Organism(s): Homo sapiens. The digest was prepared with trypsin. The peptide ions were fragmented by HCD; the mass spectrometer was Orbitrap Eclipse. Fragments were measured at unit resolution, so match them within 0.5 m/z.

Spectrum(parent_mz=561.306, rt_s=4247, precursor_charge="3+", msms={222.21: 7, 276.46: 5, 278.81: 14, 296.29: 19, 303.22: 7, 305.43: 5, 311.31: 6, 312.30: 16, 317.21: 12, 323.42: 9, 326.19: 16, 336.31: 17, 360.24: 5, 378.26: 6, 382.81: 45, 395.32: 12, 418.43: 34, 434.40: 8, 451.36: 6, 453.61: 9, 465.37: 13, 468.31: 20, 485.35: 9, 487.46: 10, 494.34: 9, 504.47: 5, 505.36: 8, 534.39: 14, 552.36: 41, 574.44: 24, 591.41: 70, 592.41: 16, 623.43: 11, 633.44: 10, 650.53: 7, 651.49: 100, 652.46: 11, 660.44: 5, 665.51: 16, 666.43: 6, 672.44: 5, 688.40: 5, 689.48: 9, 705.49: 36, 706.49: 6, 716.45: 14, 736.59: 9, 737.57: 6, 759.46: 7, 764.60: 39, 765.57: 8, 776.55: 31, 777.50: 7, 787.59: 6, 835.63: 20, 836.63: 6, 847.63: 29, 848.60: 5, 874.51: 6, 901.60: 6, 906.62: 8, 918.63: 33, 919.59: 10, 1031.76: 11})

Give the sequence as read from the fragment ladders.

For precursor m/z 561.306 and charge 3+: neutral mass 1680.896 Da.

y series from the C-terminal end, starting value H2O + H+ (19.018):
y ion 395.32: +376.30 = an open gap
y ion 494.34: +99.02 = V
y ion 591.41: +97.07 = P
y ion 705.49: +114.08 = N
y ion 776.55: +71.06 = A
y ion 847.63: +71.08 = A
y ion 918.63: +71.00 = A
y ion 1031.76: +113.13 = L/I
Remaining mass between the last y ion and MH+: 650.14 = a gap that could be C(+57.02) + W, after taking off the terminal +304.21

Take a proton (1.007) as the start and read the b series from the N-terminus:
b1 465.37: +464.36 = C(+57.02) with the terminal +304.21
b2 552.36: +86.99 = S
b3 651.49: +99.13 = V
b4 764.60: +113.11 = L/I
b5 835.63: +71.03 = A
b6 906.62: +70.99 = A

These steps get as far as (tmtpro)-C(cam)SVLAAANPV[gap 376.30], leaving the gaps open. L is written for L/I.

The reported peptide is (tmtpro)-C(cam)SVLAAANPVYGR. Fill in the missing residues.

YGR accounts for the 376.30 gap (calc. 376.186).
The peptide's calculated mass is 1680.894 Da.

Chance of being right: 99%
Fragment ions:
395.32	y3
494.34	y4
591.41	y5
296.29	y5^2
705.49	y6
776.55	y7
847.63	y8
918.63	y9
1031.76	y10
465.37	b1
552.36	b2
651.49	b3
764.60	b4
382.81	b4^2
835.63	b5
418.43	b5^2
906.62	b6
378.26	y3-NH3
574.44	y5-NH3
759.46	y7-NH3
901.60	y9-NH3
534.39	b2-H2O
633.44	b3-H2O
623.43	a3
736.59	a4
592.41	y5+i
652.46	b3+i
706.49	y6+i
765.57	b4+i
777.50	y7+i
836.63	b5+i
848.60	y8+i
919.59	y9+i